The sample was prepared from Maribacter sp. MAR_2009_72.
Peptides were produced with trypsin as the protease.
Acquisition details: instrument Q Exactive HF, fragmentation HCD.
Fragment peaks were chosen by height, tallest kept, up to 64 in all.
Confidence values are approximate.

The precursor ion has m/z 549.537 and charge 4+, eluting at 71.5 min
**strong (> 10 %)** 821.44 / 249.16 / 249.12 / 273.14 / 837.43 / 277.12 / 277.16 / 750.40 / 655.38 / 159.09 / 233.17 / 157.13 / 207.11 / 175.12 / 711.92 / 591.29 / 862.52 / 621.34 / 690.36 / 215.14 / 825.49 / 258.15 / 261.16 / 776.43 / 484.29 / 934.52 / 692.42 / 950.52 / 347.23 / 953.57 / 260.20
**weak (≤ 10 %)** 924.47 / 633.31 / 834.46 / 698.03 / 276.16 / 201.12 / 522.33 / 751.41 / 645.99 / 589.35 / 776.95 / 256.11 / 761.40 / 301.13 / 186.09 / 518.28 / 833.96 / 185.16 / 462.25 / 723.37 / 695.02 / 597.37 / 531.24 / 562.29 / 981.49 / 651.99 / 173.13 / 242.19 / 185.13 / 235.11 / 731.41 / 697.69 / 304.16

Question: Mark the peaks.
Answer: y(2) +LK 260.20, y(3) +S 347.23, y(4) +H 484.29, y(5) +I 597.37, y(7) +EV 825.49, y(8) +K 953.57, y(11)^2+ +DQI 655.38, y(12)^2+ +I 711.92, y(13)^2+ +E 776.43, y(14)^2+ +D 833.96, b(2) +NW 301.13, b(16)^3+ 645.99, y(2)-H2O 242.19, y(10)-NH3^2+ 589.35, a(2) 273.14, imm(W) 159.09, y(14)^2+ isotope 834.46

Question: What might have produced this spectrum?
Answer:
- NWNNDEIDQIKEVIHSLK 90%

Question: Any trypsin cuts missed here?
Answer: 1, namely after K11.

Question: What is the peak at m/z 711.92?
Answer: Assignment for m/z 711.92: y(12)^2+, i.e. the last 12 residues (IDQIKEVIHSLK), charge 2+.

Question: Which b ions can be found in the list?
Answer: b2 and b16.

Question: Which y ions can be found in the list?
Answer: y2, y3, y4, y5, y7, y8, y11, y12, y13 and y14.